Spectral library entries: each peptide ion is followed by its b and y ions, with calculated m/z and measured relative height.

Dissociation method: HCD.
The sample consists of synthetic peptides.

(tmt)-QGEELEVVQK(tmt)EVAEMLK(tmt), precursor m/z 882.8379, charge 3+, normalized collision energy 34
358.229	0.510 b1
376.276	0.885 y1
415.250	0.104 b2
489.360	0.375 y2
544.293	0.323 b3
620.400	0.354 y3
673.335	0.469 b4
703.428	0.167 y8(2+)
749.443	0.344 y4
767.457	0.260 y9(2+)
786.419	0.375 b5
799.961	0.344 b10(2+)
816.992	0.219 y10(2+)
820.480	0.521 y5
864.483	0.688 b11(2+)
866.526	0.188 y11(2+)
914.017	0.375 b12(2+)
915.462	0.677 b6
919.548	0.427 y6
931.047	0.094 y12(2+)
949.535	0.281 b13(2+)
987.589	0.167 y13(2+)
1014.057	0.406 b14(2+)
1014.531	1.000 b7
1048.591	0.396 y7
1052.110	0.156 y14(2+)
1079.577	0.198 b15(2+)
1113.599	0.344 b8
1116.632	0.052 y15(2+)
1136.119	0.146 b16(2+)
1145.142	0.312 y16(2+)
1241.657	0.156 b9
1405.849	0.104 y8
1533.907	0.062 y9
1632.976	0.052 y10

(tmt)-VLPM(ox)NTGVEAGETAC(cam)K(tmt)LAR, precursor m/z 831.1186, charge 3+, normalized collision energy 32
175.119	0.220 y1
246.156	0.060 y2
329.239	0.670 b1
358.753	0.040 y4(2+)
438.768	0.100 y5(2+)
442.323	1.000 b2
524.810	0.160 y7(2+)
617.842	0.070 y9(2+)
653.361	0.270 y10(2+)
686.411	0.080 b4
716.498	0.050 y4
717.882	0.120 y11(2+)
767.416	0.080 y12(2+)
795.927	0.160 y13(2+)
903.472	0.070 y15(2+)
958.523	0.060 b7
976.990	0.050 y16(2+)
1025.517	0.330 y17(2+)
1048.614	0.050 y7
1082.059	0.120 y18(2+)
1159.118	0.050 b18(2+)
1234.677	0.080 y9
1434.757	0.070 y11

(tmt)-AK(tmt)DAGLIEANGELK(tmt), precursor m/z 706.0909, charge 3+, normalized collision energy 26
301.207	0.020 b1
329.736	0.020 b2(2+)
376.276	0.280 y1
387.250	0.540 b3(2+)
395.237	0.010 y5(2+)
422.768	0.080 b4(2+)
430.756	0.010 y6(2+)
451.279	0.110 b5(2+)
489.360	0.320 y2
495.277	0.020 y7(2+)
507.821	0.580 b6(2+)
551.819	0.020 y8(2+)
564.363	0.670 b7(2+)
618.402	0.110 y3
628.884	1.000 b8(2+)
664.403	0.690 b9(2+)
675.424	0.390 y4
721.424	0.530 b10(2+)
749.935	0.190 b11(2+)
789.467	0.370 y5
814.456	0.380 b12(2+)
860.504	0.350 y6
870.998	0.140 b13(2+)
901.551	0.030 b5
908.533	0.030 y13(2+)
989.547	0.330 y7
1014.635	0.080 b6
1102.631	0.100 y8
1127.719	0.070 b7
1256.761	0.060 b8
1272.736	0.020 y10
1327.799	0.030 b9
1343.773	0.140 y11

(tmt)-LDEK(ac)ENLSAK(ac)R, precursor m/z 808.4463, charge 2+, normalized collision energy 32
175.119	0.900 y1
343.254	0.530 b1
345.224	0.120 y2
416.262	0.090 y3
458.281	1.000 b2
503.294	0.160 y4
587.324	0.400 b3
616.378	0.150 y5
730.421	0.400 y6
757.429	0.280 b4
859.463	0.180 y7
886.472	0.230 b5
1000.515	0.230 b6
1029.569	0.170 y8
1113.599	0.120 b7
1158.611	0.190 y9
1273.638	0.200 y10

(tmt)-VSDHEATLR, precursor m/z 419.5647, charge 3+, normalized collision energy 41
175.119	0.909 y1
288.203	0.151 y2
334.682	0.288 b4(2+)
363.698	0.091 y6(2+)
389.251	0.288 y3
399.203	0.121 b5(2+)
416.271	0.121 b2
434.722	0.076 b6(2+)
460.288	1.000 y4
531.298	0.318 b3
589.330	0.849 y5
668.357	0.061 b4
726.389	0.121 y6

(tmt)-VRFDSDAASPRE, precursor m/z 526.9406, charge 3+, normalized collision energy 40
148.060	0.100 y1
243.174	0.170 b2(2+)
329.239	0.080 b1
374.221	0.980 b4(2+)
401.214	0.190 y3
417.737	0.040 b5(2+)
475.251	1.000 b6(2+)
488.246	0.260 y4
510.769	0.270 b7(2+)
546.288	0.320 b8(2+)
559.283	0.330 y5
589.804	0.340 b9(2+)
630.321	0.600 y6
638.330	0.040 b10(2+)
745.348	0.140 y7
832.380	0.240 y8
949.494	0.040 b6

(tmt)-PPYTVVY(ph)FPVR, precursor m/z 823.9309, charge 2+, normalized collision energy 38
175.119	1.000 y1
274.187	0.070 y2
327.223	0.140 b1
371.240	0.360 y3
424.276	0.020 b2
518.309	0.160 y4
587.339	0.170 b3
688.387	0.270 b4
761.338	0.090 y5
787.455	0.380 b5
860.407	0.120 y6
886.524	0.290 b6
959.475	0.120 y7
1060.523	0.130 y8
1129.553	0.180 b7
1223.586	0.090 y9
1276.622	0.150 b8
1320.639	0.340 y10

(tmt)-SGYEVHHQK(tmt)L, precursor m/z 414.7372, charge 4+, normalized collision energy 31
132.102	0.070 y1
317.202	0.080 b1
330.873	0.070 y6(3+)
347.177	0.020 b7(3+)
374.224	1.000 b2
377.742	0.370 y4(2+)
389.863	0.050 b8(3+)
446.272	0.430 y5(2+)
451.732	0.050 b6(2+)
489.360	0.250 y2
495.806	0.210 y6(2+)
508.949	0.110 b9(3+)
520.262	0.090 b7(2+)
537.287	0.530 b3
560.327	0.250 y7(2+)
584.291	0.050 b8(2+)
617.418	0.240 y3
666.330	0.310 b4
754.477	0.210 y4
765.398	0.060 b5
902.457	0.090 b6

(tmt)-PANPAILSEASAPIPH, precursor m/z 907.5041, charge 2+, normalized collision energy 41
156.077	0.910 y1
253.130	1.000 y2
327.223	0.010 b1
366.214	0.010 y3
398.260	0.210 b2
463.266	0.010 y4
512.303	0.590 b3
609.356	0.080 b4
680.393	0.600 b5
793.477	0.450 b6
906.561	0.170 b7
993.593	0.070 b8
1122.636	0.060 b9
1193.673	0.050 b10
1280.705	0.050 b11
1351.742	0.020 b12